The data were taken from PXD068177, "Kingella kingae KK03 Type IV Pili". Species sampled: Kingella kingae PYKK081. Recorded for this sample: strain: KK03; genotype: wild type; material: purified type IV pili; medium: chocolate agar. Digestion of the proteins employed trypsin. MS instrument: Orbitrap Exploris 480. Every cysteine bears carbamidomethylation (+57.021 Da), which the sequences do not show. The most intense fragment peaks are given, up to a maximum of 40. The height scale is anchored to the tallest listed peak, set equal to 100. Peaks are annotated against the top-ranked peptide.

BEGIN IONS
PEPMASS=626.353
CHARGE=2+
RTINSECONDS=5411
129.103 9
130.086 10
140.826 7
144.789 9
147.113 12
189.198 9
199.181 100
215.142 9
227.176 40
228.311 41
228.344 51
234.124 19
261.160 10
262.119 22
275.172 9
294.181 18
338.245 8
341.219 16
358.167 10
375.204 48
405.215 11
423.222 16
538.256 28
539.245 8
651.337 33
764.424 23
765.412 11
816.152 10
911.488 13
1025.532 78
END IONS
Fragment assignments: y1 +K = 147.113, y2 +F = 294.181, y3 +E = 423.222, y4 +D = 538.256, y5 +I = 651.337, y6 +I = 764.424, y7 +F = 911.488, y8 +N = 1025.532, b2 +II = 227.176, b3 +N = 341.219, y1-H2O = 129.103, y1-NH3 = 130.086, y3-H2O = 405.215, a2 = 199.181, int(NF-CO) = 234.124, int(FI) = 261.160, int(NF) = 262.119, int(INF) = 375.204
Candidate peptides: {"IINFIIDEFK": 0.99}
Monoisotopic mass: 1250.6911 Da
Explained intensity: 73%
Cleavages seen: 8 of 9
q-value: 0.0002
From protein: Chaperone protein DnaK (dnaK, A0AAX2J2T9)
Organism: Kingella kingae
Observed mass: 1250.691 Da